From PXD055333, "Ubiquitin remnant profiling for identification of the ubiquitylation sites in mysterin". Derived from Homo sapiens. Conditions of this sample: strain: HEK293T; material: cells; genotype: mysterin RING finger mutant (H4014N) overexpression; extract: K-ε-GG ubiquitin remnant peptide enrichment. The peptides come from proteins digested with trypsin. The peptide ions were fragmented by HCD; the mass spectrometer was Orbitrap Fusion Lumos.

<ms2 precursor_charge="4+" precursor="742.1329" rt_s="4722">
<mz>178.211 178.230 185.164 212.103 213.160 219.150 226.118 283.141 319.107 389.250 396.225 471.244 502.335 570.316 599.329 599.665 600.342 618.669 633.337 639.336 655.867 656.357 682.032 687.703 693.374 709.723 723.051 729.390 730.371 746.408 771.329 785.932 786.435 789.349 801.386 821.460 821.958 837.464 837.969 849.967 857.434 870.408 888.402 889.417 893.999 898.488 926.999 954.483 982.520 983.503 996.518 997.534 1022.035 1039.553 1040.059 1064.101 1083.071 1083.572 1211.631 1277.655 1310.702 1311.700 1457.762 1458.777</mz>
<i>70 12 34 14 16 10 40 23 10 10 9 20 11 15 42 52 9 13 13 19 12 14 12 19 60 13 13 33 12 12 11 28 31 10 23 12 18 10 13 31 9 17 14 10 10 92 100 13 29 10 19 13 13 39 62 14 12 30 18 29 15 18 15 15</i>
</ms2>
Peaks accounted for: 389.250 y2, 502.335 y3, 746.408 y5, 1083.572 y8, 1211.631 y9, 1310.702 y10, 1457.762 y11, 729.390 y11^2, 785.932 y12^2, 821.460 y13^2, 849.967 y14^2, 898.488 y15^2, 599.329 y15^3, 926.999 y16^2, 1039.553 y18^2, 693.374 y18^3, 1083.071 y19^2, 213.160 b2, 471.244 b4, 570.316 b5, 801.386 b7, 888.402 b8, 600.342 y4-17, 982.520 y17-17^2, 870.408 b8-18, 185.164 a2, 212.103 int(GPG), 226.118 int(PQ), 283.141 int(PQG), 319.107 int(C[+57.0215]AS), 599.665 y15^3 iso1, 786.435 y12^2 iso1, 821.958 y13^2 iso1, 1040.059 y18^2 iso1, 1311.700 y10 iso1, 1458.777 y11 iso1
Assignment: VLEEVC[+57.0215]ASPQGPGALFVQSHLEDLK[+114.0429]K - almost certain, 98%
Modifications: carbamidomethylation on C6 and a diglycine remnant of ubiquitin on K25; Molecular formula: C130H209N35O42S; Theoretical neutral mass: 2964.5015 Da; Backbone bonds with an ion: 17 of 25; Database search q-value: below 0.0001; Species: Homo sapiens; Order not shown by the fragments: V1-L2, C6-A7, P9-Q10, S19-L21, E22-D23, K25-K26